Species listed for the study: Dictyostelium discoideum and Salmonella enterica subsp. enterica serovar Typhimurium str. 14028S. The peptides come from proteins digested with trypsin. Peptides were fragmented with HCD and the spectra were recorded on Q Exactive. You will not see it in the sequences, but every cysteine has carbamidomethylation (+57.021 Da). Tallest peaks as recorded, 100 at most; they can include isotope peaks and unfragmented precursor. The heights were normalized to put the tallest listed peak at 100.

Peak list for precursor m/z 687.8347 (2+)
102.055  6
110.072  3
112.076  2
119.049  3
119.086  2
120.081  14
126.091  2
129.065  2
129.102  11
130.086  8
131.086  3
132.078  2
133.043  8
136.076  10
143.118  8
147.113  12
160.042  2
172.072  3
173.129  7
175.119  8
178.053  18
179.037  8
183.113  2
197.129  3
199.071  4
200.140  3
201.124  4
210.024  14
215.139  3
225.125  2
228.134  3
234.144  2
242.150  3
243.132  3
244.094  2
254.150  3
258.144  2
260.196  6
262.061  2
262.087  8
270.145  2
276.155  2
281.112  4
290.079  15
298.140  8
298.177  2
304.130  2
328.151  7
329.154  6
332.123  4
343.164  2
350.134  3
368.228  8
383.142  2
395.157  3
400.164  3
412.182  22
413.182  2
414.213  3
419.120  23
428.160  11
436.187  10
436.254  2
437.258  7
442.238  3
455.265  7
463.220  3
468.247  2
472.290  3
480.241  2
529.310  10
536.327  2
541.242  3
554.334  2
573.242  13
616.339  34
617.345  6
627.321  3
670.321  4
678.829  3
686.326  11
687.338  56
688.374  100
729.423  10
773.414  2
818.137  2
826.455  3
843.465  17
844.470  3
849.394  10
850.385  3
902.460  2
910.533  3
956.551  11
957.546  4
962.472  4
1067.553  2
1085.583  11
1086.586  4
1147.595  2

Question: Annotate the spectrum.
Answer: y1 +R (175.119) | y4 +PLS (472.290) | y5 +G (529.310) | y6 +S (616.339) | y7 +I (729.423) | y8 +N (843.465) | y9 +L (956.551) | y10 +E (1085.583) | b2 +CE (290.079) | b3 +E (419.120) | y4-NH3 (455.265) | a1 (133.043) | a2 (262.087) | precursor-H2O^2 (678.829) | internal-ISG (258.144) | internal-PLS (298.177) | Imm-E (102.055) | y6 iso1 (617.345) | y8 iso1 (844.470) | y9 iso1 (957.546) | y10 iso1 (1086.586)

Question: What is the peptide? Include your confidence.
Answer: {"CEELNISGPLSR": "almost certain, 99%"}

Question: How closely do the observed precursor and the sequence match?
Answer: Expected m/z 687.8377; deviation -4.4 ppm.

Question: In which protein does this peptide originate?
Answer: Large ribosomal subunit protein uL13 (rpl13a, Q553M7, Dictyostelium discoideum), residues 38 to 49.

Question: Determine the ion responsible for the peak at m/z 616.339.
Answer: The ion y6 gives the peak at m/z 616.339; it corresponds to the last 6 residues (SGPLSR), charge 1+.

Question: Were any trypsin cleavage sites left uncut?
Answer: None.